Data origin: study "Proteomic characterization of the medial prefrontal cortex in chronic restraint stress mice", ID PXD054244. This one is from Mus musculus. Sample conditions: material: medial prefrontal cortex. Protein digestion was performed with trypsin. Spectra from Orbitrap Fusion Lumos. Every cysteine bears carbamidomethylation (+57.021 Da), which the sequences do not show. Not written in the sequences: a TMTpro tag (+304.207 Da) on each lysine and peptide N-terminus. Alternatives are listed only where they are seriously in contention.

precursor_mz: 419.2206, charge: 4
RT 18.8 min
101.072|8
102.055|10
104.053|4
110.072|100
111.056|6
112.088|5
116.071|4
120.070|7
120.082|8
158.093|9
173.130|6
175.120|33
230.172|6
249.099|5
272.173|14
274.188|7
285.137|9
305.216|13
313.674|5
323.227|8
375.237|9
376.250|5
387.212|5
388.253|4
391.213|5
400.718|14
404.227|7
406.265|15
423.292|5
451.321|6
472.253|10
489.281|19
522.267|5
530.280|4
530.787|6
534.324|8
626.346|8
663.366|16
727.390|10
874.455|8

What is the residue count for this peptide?
It has 11 residues.

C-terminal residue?
Arginine (R).

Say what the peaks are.
mz,ion
175.120,y1
274.188,y2
375.237,y3
489.281,y4
626.346,y5
313.674,y5++
727.390,y6
874.455,y7
406.265,b1
534.324,b2
663.366,b3
400.718,b4++
158.093,y1-NH3
472.253,y4-NH3
285.137,internal-HF
101.072,imm(Q)
102.055,imm(E)
110.072,imm(H)
112.088,imm(R-NH3)
120.082,imm(F)
305.216,whole tag

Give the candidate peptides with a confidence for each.
1. TQEHFTHNTVR [0.90]

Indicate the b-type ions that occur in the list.
b1, b2, b3 and b4.

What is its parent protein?
Protein phosphatase 3 catalytic subunit alpha (Ppp3ca, P63328), residues 244 to 254.

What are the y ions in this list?
y1, y2, y3, y4, y5, y6 and y7.

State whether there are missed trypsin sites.
Missed sites: 0.